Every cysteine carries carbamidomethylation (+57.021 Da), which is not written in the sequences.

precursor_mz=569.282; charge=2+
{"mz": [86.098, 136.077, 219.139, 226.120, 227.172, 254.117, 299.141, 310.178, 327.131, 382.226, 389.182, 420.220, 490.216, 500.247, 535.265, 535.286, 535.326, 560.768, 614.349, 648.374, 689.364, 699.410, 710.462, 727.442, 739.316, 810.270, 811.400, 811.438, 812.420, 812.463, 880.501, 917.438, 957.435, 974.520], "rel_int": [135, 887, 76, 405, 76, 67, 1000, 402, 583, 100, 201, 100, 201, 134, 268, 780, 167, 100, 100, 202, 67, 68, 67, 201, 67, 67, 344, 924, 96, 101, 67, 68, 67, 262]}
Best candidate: YYYIPQYK
Match probability: 0.98
Alternative assignments: none in contention
Modified residues: none
Theoretical neutral mass: 1136.5542 Da
Matched intensity: 66%
Cleavages seen: 4 of 7
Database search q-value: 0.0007
Protein: NADH dehydrogenase [ubiquinone] 1 alpha subcomplex assembly factor 2 (NDUFAF2, Q8N183)
Protein positions: 32-39
Precursor neutral mass: 1136.549 Da
Residues whose order the peaks leave open: P5-Q6, Y7-K8
Matched peaks: 86.098 (imm L/I), 136.077 (imm Y), 226.120 (internal-PQ), 299.141 (a2), 310.178 (y2), 327.131 (b2), 389.182 (internal-PQY), 535.286 (y4), 560.768 (precursor-17^2+), 648.374 (y5), 811.438 (y6)

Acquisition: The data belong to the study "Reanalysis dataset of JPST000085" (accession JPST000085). Origin (species): Homo sapiens. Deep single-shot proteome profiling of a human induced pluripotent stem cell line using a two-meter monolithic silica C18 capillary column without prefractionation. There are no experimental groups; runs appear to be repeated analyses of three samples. Protease used: trypsin. MS/MS acquired on TripleTOF 5600.